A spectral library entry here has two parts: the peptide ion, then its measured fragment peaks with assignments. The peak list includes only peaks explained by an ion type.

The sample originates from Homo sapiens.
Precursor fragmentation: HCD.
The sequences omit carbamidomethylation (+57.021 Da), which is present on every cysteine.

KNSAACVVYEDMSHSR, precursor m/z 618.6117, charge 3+
BEGIN PEAKS
• 110.072:52 (H immonium)
• 136.076:278 (Y immonium)
• 175.119:43 (y1)
• 255.109:48 (internal NSA-H2O)
• 262.151:87 (y2)
• 273.120:211 (internal NSA)
• 399.212:81 (y3)
• 486.242:248 (y4)
• 512.712:266 (y8 2+)
• 562.246:98 (y9 2+)
• 732.315:241 (y6)
• 861.352:491 (y7)
• 1024.422:999 (y8)
• 1123.494:324 (y9)
END PEAKS
Confidence in the match: highly likely, 90%

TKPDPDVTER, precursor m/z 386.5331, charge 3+
BEGIN PEAKS
• 102.056:27 (E immonium)
• 158.093:58 (y1-NH3)
• 175.120:435 (y1)
• 185.093:146 (internal PD-CO)
• 203.109:34 (y3 2+)
• 212.140:93 (b2-H2O)
• 213.088:514 (internal PD)
• 221.619:38 (b4 2+)
• 230.151:231 (b2)
• 231.098:56 (internal TE)
• 270.145:29 (b5 2+)
• 286.153:27 (y2-H2O)
• 287.136:40 (y2-NH3)
• 304.163:248 (y2)
• 312.156:28 (internal PDV)
• 327.660:54 (b6 2+)
• 328.115:43 (internal DPD)
• 349.678:37 (y6-H2O 2+)
• 358.683:107 (y6 2+)
• 388.183:34 (y3-NH3)
• 405.211:999 (y3)
• 424.221:40 (b4-H2O)
• 425.168:409 (internal PDPD)
• 442.231:260 (b4)
• 486.270:29 (y4-H2O)
• 504.280:458 (y4)
• 601.296:35 (y5-H2O)
• 619.307:209 (y5)
• 654.312:316 (b6)
• 698.349:73 (y6-H2O)
• 716.360:154 (y6)
• 831.387:31 (y7)
• 911.408:32 (y8-NH3)
END PEAKS
Confidence in the match: almost certain, 98%

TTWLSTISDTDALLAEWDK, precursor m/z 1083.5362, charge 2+
BEGIN PEAKS
• 129.103:83 (y1-H2O)
• 130.087:64 (y1-NH3)
• 147.113:103 (y1)
• 159.092:999 (W immonium)
• 175.108:49 (a2)
• 185.093:72 (b2-H2O)
• 203.103:67 (b2)
• 215.140:49 (internal TI)
• 262.139:94 (y2)
• 272.176:170 (internal WL-CO)
• 288.136:96 (internal TW)
• 300.171:128 (internal WL)
• 369.192:46 (internal WLS-H2O)
• 371.172:637 (b3-H2O)
• 387.202:52 (internal WLS)
• 389.182:391 (b3)
• 401.219:57 (internal TWL)
• 448.219:250 (y3)
• 474.271:68 (a4)
• 484.255:112 (b4-H2O)
• 502.267:198 (b4)
• 559.251:75 (y4-H2O)
• 571.287:57 (b5-H2O)
• 577.263:276 (y4)
• 648.299:316 (y5)
• 672.336:76 (b6-H2O)
• 761.384:232 (y6)
• 785.417:62 (b7-H2O)
• 874.467:114 (y7)
• 945.504:134 (y8)
• 1060.533:79 (y9)
• 1161.577:136 (y10)
• 1276.611:163 (y11)
• 1363.639:682 (y12)
• 1476.724:235 (y13)
• 1577.774:184 (y14)
• 1664.802:281 (y15)
• 1777.885:58 (y16)
END PEAKS
Confidence in the match: almost certain, 99%

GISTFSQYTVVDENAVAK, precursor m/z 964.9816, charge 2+
BEGIN PEAKS
• 120.081:240 (F immonium)
• 129.102:230 (y1-H2O)
• 143.118:440 (a2)
• 147.113:486 (y1)
• 171.113:250 (b2)
• 218.150:451 (y2)
• 341.182:255 (b4-H2O)
• 631.340:234 (y6)
• 746.368:746 (y7)
• 845.436:668 (y8)
• 944.497:440 (y9)
• 1045.562:999 (y10)
• 1208.616:893 (y11)
• 1423.690:623 (y13)
END PEAKS
Confidence in the match: almost certain, 99%